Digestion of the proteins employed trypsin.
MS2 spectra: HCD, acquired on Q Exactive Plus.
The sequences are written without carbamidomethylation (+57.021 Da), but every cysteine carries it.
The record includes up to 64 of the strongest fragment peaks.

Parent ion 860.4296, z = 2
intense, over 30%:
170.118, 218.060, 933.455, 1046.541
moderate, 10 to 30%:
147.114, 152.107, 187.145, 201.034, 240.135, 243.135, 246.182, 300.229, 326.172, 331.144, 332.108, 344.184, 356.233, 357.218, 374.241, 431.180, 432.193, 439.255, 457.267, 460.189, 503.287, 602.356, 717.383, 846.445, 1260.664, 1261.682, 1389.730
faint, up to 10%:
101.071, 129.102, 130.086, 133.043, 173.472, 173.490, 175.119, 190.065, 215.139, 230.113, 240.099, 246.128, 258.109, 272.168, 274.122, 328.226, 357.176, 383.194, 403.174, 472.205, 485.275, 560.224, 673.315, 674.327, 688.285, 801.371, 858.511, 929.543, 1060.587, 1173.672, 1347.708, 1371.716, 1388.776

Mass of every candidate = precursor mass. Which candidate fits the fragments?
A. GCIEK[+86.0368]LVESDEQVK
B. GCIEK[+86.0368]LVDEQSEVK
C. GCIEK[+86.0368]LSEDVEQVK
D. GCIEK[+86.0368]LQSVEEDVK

Best fit: C
For the b and y ions, the match counts are 12 for A, 11 for B, 14 for C and 10 for D.

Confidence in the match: 0.90
Assigned peaks:
101.071  Q immonium
129.102  y1-H2O
130.086  y1-NH3
133.043  C(cam) immonium
147.114  y1
190.065  a2
215.139  IE-CO internal
218.060  b2
230.113  EQ-CO internal
240.099  EQ-H2O internal
243.135  IE internal
246.128  CI-CO internal
246.182  y2
258.109  EQ internal
274.122  CI internal
300.229  K[+86.0368]L-CO internal
326.172  EK[+86.0368]-H2O internal
328.226  K[+86.0368]L internal
331.144  b3
332.108  SED internal
344.184  EK[+86.0368] internal
356.233  y3-H2O
357.176  VEQ internal
357.218  y3-NH3
374.241  y3
431.180  SEDV internal
432.193  a4
439.255  IEK[+86.0368]-H2O internal
457.267  IEK[+86.0368] internal
460.189  b4
472.205  DVEQ internal
485.275  y4-H2O
503.287  y4
602.356  y5
674.327  b5
717.383  y6
933.455  y8
1046.541  y9
1260.664  y10
1371.716  y11-H2O
1389.730  y11